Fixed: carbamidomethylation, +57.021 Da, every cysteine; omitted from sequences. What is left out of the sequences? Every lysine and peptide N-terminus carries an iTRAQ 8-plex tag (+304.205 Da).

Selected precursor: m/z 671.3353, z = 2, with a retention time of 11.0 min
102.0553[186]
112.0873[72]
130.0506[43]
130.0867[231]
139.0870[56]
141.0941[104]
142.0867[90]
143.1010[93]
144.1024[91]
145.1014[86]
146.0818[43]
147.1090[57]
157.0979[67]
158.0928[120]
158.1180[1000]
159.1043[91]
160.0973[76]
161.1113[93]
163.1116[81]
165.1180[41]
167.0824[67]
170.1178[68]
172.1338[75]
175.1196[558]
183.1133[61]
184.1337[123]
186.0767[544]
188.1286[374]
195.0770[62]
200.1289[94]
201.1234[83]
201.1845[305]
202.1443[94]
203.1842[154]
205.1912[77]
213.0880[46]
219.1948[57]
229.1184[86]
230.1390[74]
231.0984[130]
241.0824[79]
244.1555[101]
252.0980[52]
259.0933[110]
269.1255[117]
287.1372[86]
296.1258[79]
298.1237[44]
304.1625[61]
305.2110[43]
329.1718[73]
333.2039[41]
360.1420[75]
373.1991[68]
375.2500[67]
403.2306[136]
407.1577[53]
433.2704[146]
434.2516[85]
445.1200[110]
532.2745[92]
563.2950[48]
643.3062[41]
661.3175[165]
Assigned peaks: 102.0553 is imm. E; 112.0873 is imm. R-NH3; 158.0928 is y1-NH3; 175.1196 is y1; 287.1372 is y2-NH3; 304.1625 is y2; 305.2110 is whole tag; 403.2306 is y3; 433.2704 is b1; 532.2745 is y4; 643.3062 is y5-H2O; 661.3175 is y5
First choice: QM(ox)TEEVER
ID confidence: 99%
Theoretical neutral mass: 1340.6549 Da | Precursor error: +0.9 ppm | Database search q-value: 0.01 | Neutral mass: 1340.656 Da | Order not shown by the fragments: M2-T3

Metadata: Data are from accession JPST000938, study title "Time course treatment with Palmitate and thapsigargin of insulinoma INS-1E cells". Organism of origin: Rattus rattus. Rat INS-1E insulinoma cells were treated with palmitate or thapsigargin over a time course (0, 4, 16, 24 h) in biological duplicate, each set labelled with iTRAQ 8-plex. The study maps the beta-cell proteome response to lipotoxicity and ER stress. Conditions of this sample: material: INS-1E insulinoma cells; strain: INS-1E. For digestion, trypsin was used. Instrument: LTQ Orbitrap Velos; fragmentation: HCD.